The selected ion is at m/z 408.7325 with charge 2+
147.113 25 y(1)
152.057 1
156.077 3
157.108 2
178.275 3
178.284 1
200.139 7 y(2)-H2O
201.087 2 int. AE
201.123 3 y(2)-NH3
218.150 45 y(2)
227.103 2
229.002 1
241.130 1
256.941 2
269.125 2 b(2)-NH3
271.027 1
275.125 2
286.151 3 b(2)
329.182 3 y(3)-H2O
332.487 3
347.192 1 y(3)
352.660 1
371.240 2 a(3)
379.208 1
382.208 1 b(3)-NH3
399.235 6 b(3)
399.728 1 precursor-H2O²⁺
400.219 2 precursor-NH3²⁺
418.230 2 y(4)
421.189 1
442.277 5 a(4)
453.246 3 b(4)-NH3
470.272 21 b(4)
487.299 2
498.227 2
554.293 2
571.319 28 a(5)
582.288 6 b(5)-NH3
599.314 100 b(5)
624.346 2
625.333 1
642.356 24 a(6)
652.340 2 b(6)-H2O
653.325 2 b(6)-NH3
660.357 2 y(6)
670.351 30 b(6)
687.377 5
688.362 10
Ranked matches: {"REIAEAK": 0.99}
Mods: none; Monoisotopic mass: 815.4501 Da; Error: +0.4 ppm; Explained intensity: 87%; Bonds covered: 6 of 6; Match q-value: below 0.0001; From protein: THO complex subunit 2 (THOC2, Q8NI27); Protein positions: 301-307; Organism: Homo sapiens

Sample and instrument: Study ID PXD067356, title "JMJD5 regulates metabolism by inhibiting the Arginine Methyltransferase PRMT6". Species in the dataset: Homo sapiens and Mus musculus. The sample: genotype: JMJD5 catalytically dead mutant. Protein digestion was performed with trypsin. Instrument: Orbitrap Fusion Lumos, HCD.